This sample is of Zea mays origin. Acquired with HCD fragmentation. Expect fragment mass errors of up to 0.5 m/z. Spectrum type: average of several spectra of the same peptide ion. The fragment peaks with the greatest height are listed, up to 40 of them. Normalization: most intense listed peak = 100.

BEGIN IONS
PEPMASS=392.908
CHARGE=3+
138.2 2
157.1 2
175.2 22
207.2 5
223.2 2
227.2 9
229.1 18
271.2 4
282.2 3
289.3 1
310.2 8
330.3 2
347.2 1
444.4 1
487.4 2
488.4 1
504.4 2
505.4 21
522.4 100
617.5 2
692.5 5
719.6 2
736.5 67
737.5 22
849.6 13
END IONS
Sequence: VDLITIPHLR [very likely]
PTMs: none; Intensity explained: 82%; Order not shown by the fragments: V1-L3, T5-I6, P7-L9
Ion assignments: 175.2 -> y1, 271.2 -> y2-NH3, 310.2 -> b3-H2O, 504.4 -> y4-H2O, 505.4 -> y4-NH3, 522.4 -> y4, 736.5 -> y6, 737.5 -> y6 iso1, 849.6 -> y7